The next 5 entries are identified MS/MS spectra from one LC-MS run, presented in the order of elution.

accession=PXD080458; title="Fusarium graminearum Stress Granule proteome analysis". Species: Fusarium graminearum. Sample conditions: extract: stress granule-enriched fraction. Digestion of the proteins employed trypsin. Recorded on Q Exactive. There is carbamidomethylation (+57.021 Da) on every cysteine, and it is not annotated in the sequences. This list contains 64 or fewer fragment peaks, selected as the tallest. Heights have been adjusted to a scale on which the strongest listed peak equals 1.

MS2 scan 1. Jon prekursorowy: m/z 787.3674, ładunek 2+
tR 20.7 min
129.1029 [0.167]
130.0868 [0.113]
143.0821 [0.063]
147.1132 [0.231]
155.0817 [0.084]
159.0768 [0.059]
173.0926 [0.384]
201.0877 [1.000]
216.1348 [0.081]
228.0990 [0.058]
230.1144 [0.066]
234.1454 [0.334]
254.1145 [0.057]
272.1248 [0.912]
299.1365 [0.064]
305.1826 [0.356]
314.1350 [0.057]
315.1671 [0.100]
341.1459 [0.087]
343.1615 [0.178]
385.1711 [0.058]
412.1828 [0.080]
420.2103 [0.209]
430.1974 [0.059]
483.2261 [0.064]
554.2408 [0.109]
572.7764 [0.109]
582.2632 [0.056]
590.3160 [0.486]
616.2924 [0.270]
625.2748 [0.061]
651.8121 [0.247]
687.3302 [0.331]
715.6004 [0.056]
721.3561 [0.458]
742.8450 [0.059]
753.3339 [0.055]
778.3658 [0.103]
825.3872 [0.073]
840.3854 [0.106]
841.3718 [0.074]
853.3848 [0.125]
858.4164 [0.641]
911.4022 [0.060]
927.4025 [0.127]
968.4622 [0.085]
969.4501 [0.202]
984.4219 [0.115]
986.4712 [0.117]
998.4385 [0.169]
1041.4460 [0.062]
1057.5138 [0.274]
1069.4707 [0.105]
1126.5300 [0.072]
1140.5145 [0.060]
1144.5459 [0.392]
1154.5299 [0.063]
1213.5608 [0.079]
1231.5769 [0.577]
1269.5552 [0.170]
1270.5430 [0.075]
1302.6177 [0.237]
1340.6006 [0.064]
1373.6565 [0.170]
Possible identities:
* AEAASSAQHMGLDASK (0.99)
Matched intensity: 86%
Bonds covered: 14 of 15
Observed mass: 1572.720 Da
Fragment ions:
129.1029 [0.167] = y1-H2O
130.0868 [0.113] = y1-NH3
143.0821 [0.063] = AA internal
147.1132 [0.231] = y1
155.0817 [0.084] = ?
159.0768 [0.059] = AS internal
173.0926 [0.384] = a2
201.0877 [1.000] = b2
216.1348 [0.081] = y2-H2O
228.0990 [0.058] = ?
230.1144 [0.066] = AAS internal
234.1454 [0.334] = y2
254.1145 [0.057] = b3-H2O
272.1248 [0.912] = b3
299.1365 [0.064] = ?
305.1826 [0.356] = y3
314.1350 [0.057] = ?
315.1671 [0.100] = a4
341.1459 [0.087] = ?
343.1615 [0.178] = b4
385.1711 [0.058] = ?
412.1828 [0.080] = b5-H2O
420.2103 [0.209] = y4
430.1974 [0.059] = b5
483.2261 [0.064] = ?
554.2408 [0.109] = ?
572.7764 [0.109] = y11^2
582.2632 [0.056] = ?
590.3160 [0.486] = y6
616.2924 [0.270] = y12^2
625.2748 [0.061] = ?
651.8121 [0.247] = y13^2
687.3302 [0.331] = y14^2
715.6004 [0.056] = ?
721.3561 [0.458] = y7
742.8450 [0.059] = y15-H2O^2
753.3339 [0.055] = ?
778.3658 [0.103] = p-H2O^2
825.3872 [0.073] = a9
840.3854 [0.106] = ?
841.3718 [0.074] = ?
853.3848 [0.125] = b9
858.4164 [0.641] = y8
911.4022 [0.060] = ?
927.4025 [0.127] = ?
968.4622 [0.085] = y9-H2O
969.4501 [0.202] = y9-NH3
984.4219 [0.115] = b10
986.4712 [0.117] = y9
998.4385 [0.169] = ?
1041.4460 [0.062] = b11
1057.5138 [0.274] = y10
1069.4707 [0.105] = ?
1126.5300 [0.072] = y11-H2O
1140.5145 [0.060] = ?
1144.5459 [0.392] = y11
1154.5299 [0.063] = b12
1213.5608 [0.079] = y12-H2O
1231.5769 [0.577] = y12
1269.5552 [0.170] = b13
1270.5430 [0.075] = ?
1302.6177 [0.237] = y13
1340.6006 [0.064] = b14
1373.6565 [0.170] = y14

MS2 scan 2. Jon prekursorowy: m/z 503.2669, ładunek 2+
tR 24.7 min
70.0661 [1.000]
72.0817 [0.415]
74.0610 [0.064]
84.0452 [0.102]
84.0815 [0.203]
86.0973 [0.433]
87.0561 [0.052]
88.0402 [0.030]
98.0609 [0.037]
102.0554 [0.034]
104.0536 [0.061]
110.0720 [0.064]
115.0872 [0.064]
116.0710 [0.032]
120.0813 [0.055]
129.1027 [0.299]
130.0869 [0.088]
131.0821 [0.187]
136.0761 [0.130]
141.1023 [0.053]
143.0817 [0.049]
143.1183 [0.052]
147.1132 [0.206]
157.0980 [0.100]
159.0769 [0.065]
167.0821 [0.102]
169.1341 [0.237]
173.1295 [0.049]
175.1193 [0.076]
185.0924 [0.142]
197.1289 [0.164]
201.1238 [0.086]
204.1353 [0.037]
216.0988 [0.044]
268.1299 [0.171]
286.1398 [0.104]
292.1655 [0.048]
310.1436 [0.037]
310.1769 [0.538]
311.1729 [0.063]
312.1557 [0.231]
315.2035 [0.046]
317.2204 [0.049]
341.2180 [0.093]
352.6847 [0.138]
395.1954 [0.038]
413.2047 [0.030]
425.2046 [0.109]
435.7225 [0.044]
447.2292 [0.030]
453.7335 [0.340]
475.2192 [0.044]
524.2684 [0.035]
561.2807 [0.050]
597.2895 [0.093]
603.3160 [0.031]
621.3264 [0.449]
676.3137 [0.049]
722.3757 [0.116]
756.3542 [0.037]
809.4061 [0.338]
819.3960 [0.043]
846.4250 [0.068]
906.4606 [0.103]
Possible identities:
* VPSTPVDYK (0.99)
Matched intensity: 73%
Bonds covered: 8 of 8
Observed mass: 1004.519 Da
Fragment ions:
70.0661 [1.000] = Imm-P
72.0817 [0.415] = Imm-V
74.0610 [0.064] = Imm-T
84.0452 [0.102] = ?
84.0815 [0.203] = Imm-K-NH3
86.0973 [0.433] = ?
87.0561 [0.052] = ?
88.0402 [0.030] = Imm-D
98.0609 [0.037] = ?
102.0554 [0.034] = ?
104.0536 [0.061] = ?
110.0720 [0.064] = ?
115.0872 [0.064] = ?
116.0710 [0.032] = ?
120.0813 [0.055] = ?
129.1027 [0.299] = y1-H2O
130.0869 [0.088] = y1-NH3
131.0821 [0.187] = ?
136.0761 [0.130] = Imm-Y
141.1023 [0.053] = ?
143.0817 [0.049] = ?
143.1183 [0.052] = ?
147.1132 [0.206] = y1
157.0980 [0.100] = PS-CO internal
159.0769 [0.065] = ?
167.0821 [0.102] = PS-H2O internal
169.1341 [0.237] = a2
173.1295 [0.049] = ?
175.1193 [0.076] = ?
185.0924 [0.142] = PS internal
197.1289 [0.164] = b2
201.1238 [0.086] = ?
204.1353 [0.037] = ?
216.0988 [0.044] = ?
268.1299 [0.171] = PST-H2O internal
286.1398 [0.104] = PST internal
292.1655 [0.048] = y2-H2O
310.1436 [0.037] = ?
310.1769 [0.538] = y2
311.1729 [0.063] = ?
312.1557 [0.231] = PVD internal
315.2035 [0.046] = ?
317.2204 [0.049] = ?
341.2180 [0.093] = ?
352.6847 [0.138] = y6-H2O^2
395.1954 [0.038] = ?
413.2047 [0.030] = TPVD internal
425.2046 [0.109] = y3
435.7225 [0.044] = ?
447.2292 [0.030] = ?
453.7335 [0.340] = y8^2
475.2192 [0.044] = PVDY internal
524.2684 [0.035] = y4
561.2807 [0.050] = ?
597.2895 [0.093] = PSTPVD internal
603.3160 [0.031] = y5-H2O
621.3264 [0.449] = y5
676.3137 [0.049] = ?
722.3757 [0.116] = y6
756.3542 [0.037] = ?
809.4061 [0.338] = y7
819.3960 [0.043] = ?
846.4250 [0.068] = ?
906.4606 [0.103] = y8

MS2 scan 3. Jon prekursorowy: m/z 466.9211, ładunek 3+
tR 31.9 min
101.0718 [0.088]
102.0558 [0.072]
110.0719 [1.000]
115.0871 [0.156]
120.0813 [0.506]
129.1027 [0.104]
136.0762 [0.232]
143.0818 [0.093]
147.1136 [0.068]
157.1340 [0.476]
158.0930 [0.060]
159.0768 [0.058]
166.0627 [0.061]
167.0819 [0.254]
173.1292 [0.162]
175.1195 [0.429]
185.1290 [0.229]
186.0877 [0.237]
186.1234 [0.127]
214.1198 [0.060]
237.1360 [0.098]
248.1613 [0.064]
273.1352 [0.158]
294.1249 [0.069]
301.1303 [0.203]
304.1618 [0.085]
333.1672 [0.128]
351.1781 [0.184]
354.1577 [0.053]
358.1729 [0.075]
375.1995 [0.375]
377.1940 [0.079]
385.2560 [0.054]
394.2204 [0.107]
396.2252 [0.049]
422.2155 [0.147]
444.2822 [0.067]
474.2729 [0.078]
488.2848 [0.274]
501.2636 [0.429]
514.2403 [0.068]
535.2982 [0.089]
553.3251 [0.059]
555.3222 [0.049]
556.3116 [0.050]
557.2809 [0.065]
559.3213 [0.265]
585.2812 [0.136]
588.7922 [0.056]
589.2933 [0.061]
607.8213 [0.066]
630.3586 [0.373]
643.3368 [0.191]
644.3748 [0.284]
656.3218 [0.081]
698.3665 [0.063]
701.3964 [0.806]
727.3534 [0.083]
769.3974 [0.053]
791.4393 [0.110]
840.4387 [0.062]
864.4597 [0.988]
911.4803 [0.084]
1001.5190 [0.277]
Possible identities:
* LANVHYAAALAER (0.99)
Matched intensity: 74%
Bonds covered: 11 of 12
Observed mass: 1397.741 Da
Fragment ions:
101.0718 [0.088] = ?
102.0558 [0.072] = Imm-E
110.0719 [1.000] = Imm-H
115.0871 [0.156] = AA-CO internal
120.0813 [0.506] = ?
129.1027 [0.104] = ?
136.0762 [0.232] = Imm-Y
143.0818 [0.093] = AA internal
147.1136 [0.068] = ?
157.1340 [0.476] = a2
158.0930 [0.060] = y1-NH3
159.0768 [0.058] = ?
166.0627 [0.061] = ?
167.0819 [0.254] = ?
173.1292 [0.162] = ?
175.1195 [0.429] = y1
185.1290 [0.229] = b2
186.0877 [0.237] = AN internal
186.1234 [0.127] = NV-CO internal
214.1198 [0.060] = NV internal
237.1360 [0.098] = VH internal
248.1613 [0.064] = ?
273.1352 [0.158] = HY-CO internal
294.1249 [0.069] = ?
301.1303 [0.203] = HY internal
304.1618 [0.085] = y2
333.1672 [0.128] = ?
351.1781 [0.184] = NVH internal
354.1577 [0.053] = ?
358.1729 [0.075] = y3-NH3
375.1995 [0.375] = y3
377.1940 [0.079] = ?
385.2560 [0.054] = ?
394.2204 [0.107] = ?
396.2252 [0.049] = ?
422.2155 [0.147] = ANVH internal
444.2822 [0.067] = ?
474.2729 [0.078] = ?
488.2848 [0.274] = y4
501.2636 [0.429] = y9^2
514.2403 [0.068] = NVHY internal
535.2982 [0.089] = b5
553.3251 [0.059] = ?
555.3222 [0.049] = ?
556.3116 [0.050] = ?
557.2809 [0.065] = ?
559.3213 [0.265] = y5
585.2812 [0.136] = ?
588.7922 [0.056] = ?
589.2933 [0.061] = ?
607.8213 [0.066] = y11^2
630.3586 [0.373] = y6
643.3368 [0.191] = y12^2
644.3748 [0.284] = ?
656.3218 [0.081] = ?
698.3665 [0.063] = b6
701.3964 [0.806] = y7
727.3534 [0.083] = ?
769.3974 [0.053] = b7
791.4393 [0.110] = ?
840.4387 [0.062] = b8
864.4597 [0.988] = y8
911.4803 [0.084] = b9
1001.5190 [0.277] = y9

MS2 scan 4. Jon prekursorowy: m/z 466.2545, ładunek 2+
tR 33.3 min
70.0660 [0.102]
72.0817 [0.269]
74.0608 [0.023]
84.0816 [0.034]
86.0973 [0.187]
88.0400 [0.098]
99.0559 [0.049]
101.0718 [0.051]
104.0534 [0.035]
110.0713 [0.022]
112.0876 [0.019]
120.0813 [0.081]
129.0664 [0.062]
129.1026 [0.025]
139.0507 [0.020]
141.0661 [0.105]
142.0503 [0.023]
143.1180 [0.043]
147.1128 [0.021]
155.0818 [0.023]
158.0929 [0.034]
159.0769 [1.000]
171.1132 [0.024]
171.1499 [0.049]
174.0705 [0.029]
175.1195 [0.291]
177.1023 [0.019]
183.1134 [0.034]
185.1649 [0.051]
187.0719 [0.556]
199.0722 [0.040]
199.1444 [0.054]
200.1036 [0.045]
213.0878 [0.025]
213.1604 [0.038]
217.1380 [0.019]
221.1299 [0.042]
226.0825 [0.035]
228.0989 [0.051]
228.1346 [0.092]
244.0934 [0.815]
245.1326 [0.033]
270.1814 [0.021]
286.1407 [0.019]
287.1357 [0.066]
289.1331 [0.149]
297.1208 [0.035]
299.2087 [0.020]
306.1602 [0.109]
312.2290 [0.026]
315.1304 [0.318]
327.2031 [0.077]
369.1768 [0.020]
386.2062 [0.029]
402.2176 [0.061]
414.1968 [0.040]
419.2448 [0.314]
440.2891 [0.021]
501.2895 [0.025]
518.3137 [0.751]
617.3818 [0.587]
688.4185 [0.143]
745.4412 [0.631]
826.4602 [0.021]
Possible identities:
* DAGAVVIMR (0.99)
Matched intensity: 89%
Bonds covered: 7 of 8
Observed mass: 930.494 Da
Fragment ions:
70.0660 [0.102] = ?
72.0817 [0.269] = Imm-V
74.0608 [0.023] = ?
84.0816 [0.034] = ?
86.0973 [0.187] = Imm-L/I
88.0400 [0.098] = a1
99.0559 [0.049] = ?
101.0718 [0.051] = AG-CO internal
104.0534 [0.035] = Imm-M
110.0713 [0.022] = ?
112.0876 [0.019] = Imm-R-NH3
120.0813 [0.081] = ?
129.0664 [0.062] = AG internal
129.1026 [0.025] = ?
139.0507 [0.020] = ?
141.0661 [0.105] = ?
142.0503 [0.023] = ?
143.1180 [0.043] = AV-CO internal
147.1128 [0.021] = ?
155.0818 [0.023] = ?
158.0929 [0.034] = y1-NH3
159.0769 [1.000] = a2
171.1132 [0.024] = AV internal
171.1499 [0.049] = VV-CO internal
174.0705 [0.029] = ?
175.1195 [0.291] = y1
177.1023 [0.019] = ?
183.1134 [0.034] = ?
185.1649 [0.051] = VI-CO internal
187.0719 [0.556] = b2
199.0722 [0.040] = ?
199.1444 [0.054] = VV internal
200.1036 [0.045] = AGA internal
213.0878 [0.025] = ?
213.1604 [0.038] = VI internal
217.1380 [0.019] = IM-CO internal
221.1299 [0.042] = ?
226.0825 [0.035] = b3-H2O
228.0989 [0.051] = ?
228.1346 [0.092] = GAV internal
244.0934 [0.815] = b3
245.1326 [0.033] = IM internal
270.1814 [0.021] = AVV internal
286.1407 [0.019] = ?
287.1357 [0.066] = a4
289.1331 [0.149] = y2-NH3
297.1208 [0.035] = b4-H2O
299.2087 [0.020] = ?
306.1602 [0.109] = y2
312.2290 [0.026] = VVI internal
315.1304 [0.318] = b4
327.2031 [0.077] = GAVV internal
369.1768 [0.020] = ?
386.2062 [0.029] = a5
402.2176 [0.061] = y3-NH3
414.1968 [0.040] = b5
419.2448 [0.314] = y3
440.2891 [0.021] = ?
501.2895 [0.025] = y4-NH3
518.3137 [0.751] = y4
617.3818 [0.587] = y5
688.4185 [0.143] = y6
745.4412 [0.631] = y7
826.4602 [0.021] = ?

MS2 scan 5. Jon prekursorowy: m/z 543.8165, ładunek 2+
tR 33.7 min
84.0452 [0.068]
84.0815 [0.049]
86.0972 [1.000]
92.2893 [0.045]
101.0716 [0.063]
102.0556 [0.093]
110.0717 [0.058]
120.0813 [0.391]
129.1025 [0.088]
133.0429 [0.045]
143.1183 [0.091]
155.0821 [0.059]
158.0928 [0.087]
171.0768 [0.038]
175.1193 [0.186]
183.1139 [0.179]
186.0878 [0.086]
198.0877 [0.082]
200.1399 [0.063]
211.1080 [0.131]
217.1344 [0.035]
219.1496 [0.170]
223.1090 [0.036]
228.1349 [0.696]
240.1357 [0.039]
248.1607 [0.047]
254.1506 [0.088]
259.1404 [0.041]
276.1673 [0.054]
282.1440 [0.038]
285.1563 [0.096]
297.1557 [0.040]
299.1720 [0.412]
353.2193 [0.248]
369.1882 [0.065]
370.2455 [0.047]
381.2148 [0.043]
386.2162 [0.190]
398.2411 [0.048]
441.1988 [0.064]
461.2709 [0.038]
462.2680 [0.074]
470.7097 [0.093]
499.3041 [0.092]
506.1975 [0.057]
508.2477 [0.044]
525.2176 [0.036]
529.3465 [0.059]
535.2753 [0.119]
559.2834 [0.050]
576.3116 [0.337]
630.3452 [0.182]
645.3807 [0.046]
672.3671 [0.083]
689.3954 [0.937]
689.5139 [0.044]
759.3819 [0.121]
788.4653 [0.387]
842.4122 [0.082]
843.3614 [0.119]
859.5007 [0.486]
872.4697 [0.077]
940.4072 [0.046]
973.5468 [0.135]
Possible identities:
* LNAVLNSVTR (0.99)
Matched intensity: 60%
Bonds covered: 8 of 9
Observed mass: 1085.618 Da
Fragment ions:
84.0452 [0.068] = ?
84.0815 [0.049] = ?
86.0972 [1.000] = Imm-L/I
92.2893 [0.045] = ?
101.0716 [0.063] = ?
102.0556 [0.093] = ?
110.0717 [0.058] = ?
120.0813 [0.391] = ?
129.1025 [0.088] = ?
133.0429 [0.045] = ?
143.1183 [0.091] = ?
155.0821 [0.059] = ?
158.0928 [0.087] = y1-NH3
171.0768 [0.038] = ?
175.1193 [0.186] = y1
183.1139 [0.179] = ?
186.0878 [0.086] = NA internal
198.0877 [0.082] = ?
200.1399 [0.063] = a2
211.1080 [0.131] = b2-NH3
217.1344 [0.035] = ?
219.1496 [0.170] = ?
223.1090 [0.036] = ?
228.1349 [0.696] = b2
240.1357 [0.039] = ?
248.1607 [0.047] = ?
254.1506 [0.088] = ?
259.1404 [0.041] = y2-NH3
276.1673 [0.054] = y2
282.1440 [0.038] = b3-NH3
285.1563 [0.096] = NAV internal
297.1557 [0.040] = ?
299.1720 [0.412] = b3
353.2193 [0.248] = ?
369.1882 [0.065] = ?
370.2455 [0.047] = a4
381.2148 [0.043] = b4-NH3
386.2162 [0.190] = ?
398.2411 [0.048] = b4
441.1988 [0.064] = ?
461.2709 [0.038] = ?
462.2680 [0.074] = y4
470.7097 [0.093] = ?
499.3041 [0.092] = ?
506.1975 [0.057] = ?
508.2477 [0.044] = ?
525.2176 [0.036] = ?
529.3465 [0.059] = ?
535.2753 [0.119] = ?
559.2834 [0.050] = y5-NH3
576.3116 [0.337] = y5
630.3452 [0.182] = ?
645.3807 [0.046] = ?
672.3671 [0.083] = y6-NH3
689.3954 [0.937] = y6
689.5139 [0.044] = ?
759.3819 [0.121] = ?
788.4653 [0.387] = y7
842.4122 [0.082] = ?
843.3614 [0.119] = ?
859.5007 [0.486] = y8
872.4697 [0.077] = ?
940.4072 [0.046] = ?
973.5468 [0.135] = y9